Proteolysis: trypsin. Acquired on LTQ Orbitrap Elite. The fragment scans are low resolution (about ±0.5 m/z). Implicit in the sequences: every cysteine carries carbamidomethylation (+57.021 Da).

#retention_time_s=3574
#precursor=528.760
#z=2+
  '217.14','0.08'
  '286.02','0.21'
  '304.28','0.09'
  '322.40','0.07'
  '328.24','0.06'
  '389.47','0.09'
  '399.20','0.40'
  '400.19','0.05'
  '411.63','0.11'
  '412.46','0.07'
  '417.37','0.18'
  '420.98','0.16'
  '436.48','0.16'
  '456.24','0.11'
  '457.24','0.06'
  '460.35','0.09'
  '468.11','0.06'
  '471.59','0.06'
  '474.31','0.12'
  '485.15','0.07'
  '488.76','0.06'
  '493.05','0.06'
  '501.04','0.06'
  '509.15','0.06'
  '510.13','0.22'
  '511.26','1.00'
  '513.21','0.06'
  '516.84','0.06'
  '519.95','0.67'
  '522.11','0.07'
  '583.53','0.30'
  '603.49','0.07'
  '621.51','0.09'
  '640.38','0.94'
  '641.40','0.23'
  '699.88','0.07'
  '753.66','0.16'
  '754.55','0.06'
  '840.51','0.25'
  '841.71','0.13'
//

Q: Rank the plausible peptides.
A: DTSLGFNFR (prob. 0.99)

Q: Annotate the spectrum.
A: {"b2": 217.14, "b3": 304.28, "y2": 322.40, "b4-H2O": 399.20, "b4-H2O isotope": 400.19, "b4": 417.37, "y7++": 420.98, "y3": 436.48, "b5-H2O": 456.24, "y8++": 471.59, "b5": 474.31, "prec-H2O++": 519.95, "y4": 583.53, "b6-H2O": 603.49, "b6": 621.51, "y5": 640.38, "y5 isotope": 641.40, "y6": 753.66, "y6 isotope": 754.55, "y7": 840.51, "y7 isotope": 841.71}

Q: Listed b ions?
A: b2, b3, b4, b5 and b6.

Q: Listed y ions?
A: y2, y3, y4, y5, y6, y7 and y8.